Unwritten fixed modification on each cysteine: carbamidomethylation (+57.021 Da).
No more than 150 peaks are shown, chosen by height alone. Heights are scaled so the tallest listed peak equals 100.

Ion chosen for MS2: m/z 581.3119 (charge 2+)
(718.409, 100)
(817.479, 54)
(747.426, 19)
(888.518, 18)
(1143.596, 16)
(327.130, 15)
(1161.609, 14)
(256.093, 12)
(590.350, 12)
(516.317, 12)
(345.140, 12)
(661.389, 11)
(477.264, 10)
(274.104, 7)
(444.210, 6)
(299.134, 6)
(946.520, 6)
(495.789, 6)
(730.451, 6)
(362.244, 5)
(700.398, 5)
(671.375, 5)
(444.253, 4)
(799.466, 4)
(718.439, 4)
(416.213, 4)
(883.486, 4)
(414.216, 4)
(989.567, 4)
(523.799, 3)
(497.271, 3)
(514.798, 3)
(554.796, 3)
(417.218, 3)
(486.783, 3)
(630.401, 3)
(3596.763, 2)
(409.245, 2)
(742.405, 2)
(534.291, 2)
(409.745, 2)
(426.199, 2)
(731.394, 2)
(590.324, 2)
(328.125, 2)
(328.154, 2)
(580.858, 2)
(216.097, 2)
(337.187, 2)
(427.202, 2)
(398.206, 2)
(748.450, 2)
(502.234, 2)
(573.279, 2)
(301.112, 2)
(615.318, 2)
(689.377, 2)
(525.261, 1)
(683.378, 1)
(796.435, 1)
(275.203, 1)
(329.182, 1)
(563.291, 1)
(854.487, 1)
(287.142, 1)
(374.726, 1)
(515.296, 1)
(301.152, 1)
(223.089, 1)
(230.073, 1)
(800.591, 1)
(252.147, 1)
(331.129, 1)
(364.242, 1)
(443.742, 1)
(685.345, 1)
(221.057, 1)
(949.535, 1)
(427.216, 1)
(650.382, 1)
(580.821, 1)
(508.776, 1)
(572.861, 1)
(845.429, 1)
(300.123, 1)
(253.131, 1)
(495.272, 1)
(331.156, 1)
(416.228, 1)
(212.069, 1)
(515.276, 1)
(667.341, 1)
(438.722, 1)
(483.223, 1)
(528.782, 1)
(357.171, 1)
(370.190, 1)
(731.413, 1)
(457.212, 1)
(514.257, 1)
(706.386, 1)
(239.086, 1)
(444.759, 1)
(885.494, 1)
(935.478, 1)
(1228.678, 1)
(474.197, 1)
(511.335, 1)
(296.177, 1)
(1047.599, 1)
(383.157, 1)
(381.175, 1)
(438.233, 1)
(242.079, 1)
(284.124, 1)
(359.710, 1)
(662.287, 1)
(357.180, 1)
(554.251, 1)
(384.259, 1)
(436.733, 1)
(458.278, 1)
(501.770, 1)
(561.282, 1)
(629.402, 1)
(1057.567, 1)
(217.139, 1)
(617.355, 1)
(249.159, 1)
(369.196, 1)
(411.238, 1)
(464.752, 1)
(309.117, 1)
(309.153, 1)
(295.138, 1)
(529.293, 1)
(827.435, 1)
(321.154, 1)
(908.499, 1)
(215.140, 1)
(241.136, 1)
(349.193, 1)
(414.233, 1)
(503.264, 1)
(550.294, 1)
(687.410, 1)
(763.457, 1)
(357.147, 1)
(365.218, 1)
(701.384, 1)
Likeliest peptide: DGTAVGAIDSKK
ID confidence: very high, 99%
Competing matches: nothing close
Modified residues: none; Molecular formula: C48H84N14O19; Precursor mass error: +4.8 ppm; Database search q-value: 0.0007
Annotated peaks:
ion	m/z
y7	718.409
y8	817.479
y9	888.518
b4-H2O	327.130
precursor	1161.609
b3-H2O	256.093
y5	590.350
b4	345.140
y6	661.389
y4	477.264
b3	274.104
b5	444.210
y3	362.244
y7-H2O	700.398
y8-H2O	799.466
a5	416.213
y10	989.567
y11++	523.799
y11-H2O++	514.798
y8++	409.245
y8++ isotope	409.745
b5-H2O	426.199
y2	275.203
int GTAV	329.182
y11-H2O++ isotope	515.296
b8	685.345
y11-NH3++	515.276
b8-H2O	667.341
b6-H2O	483.223
y7++	359.710
int GAID	357.180
b7-H2O	554.251
y7-NH3	701.384

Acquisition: The sample was obtained from Adineta vaga. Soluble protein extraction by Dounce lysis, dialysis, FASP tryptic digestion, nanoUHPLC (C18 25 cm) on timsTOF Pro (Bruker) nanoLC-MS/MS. The sample was digested using trypsin. Data acquired on timsTOF Pro.